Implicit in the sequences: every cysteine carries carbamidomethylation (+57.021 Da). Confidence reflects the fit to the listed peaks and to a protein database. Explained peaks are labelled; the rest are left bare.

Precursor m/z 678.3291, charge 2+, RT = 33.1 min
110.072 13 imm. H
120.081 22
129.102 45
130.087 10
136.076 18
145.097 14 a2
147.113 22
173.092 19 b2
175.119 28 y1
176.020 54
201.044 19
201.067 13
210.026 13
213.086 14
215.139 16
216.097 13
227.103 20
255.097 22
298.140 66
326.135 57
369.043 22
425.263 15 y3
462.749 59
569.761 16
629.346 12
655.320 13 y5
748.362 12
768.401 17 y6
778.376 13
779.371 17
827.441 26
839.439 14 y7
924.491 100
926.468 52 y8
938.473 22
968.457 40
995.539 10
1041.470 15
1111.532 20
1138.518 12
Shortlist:
  TAEQSALDDHLR (99%)
PTMs: none
Molecular formula: C55H90N18O22
Calculated mass: 1354.6477 Da
Precursor mass error: -3.0 ppm
Protein: glycogenin glucosyltransferase (GEV33_004062, A0A8J6HH77)
Protein's organism: Tenebrio molitor

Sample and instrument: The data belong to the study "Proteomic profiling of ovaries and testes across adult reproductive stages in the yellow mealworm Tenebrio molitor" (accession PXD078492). The sample originates from Tenebrio molitor. Experimental condition: material: ovary; time: 1 days post-eclosion. Digestion protease: trypsin. Acquisition details: instrument Q Exactive HF, fragmentation HCD.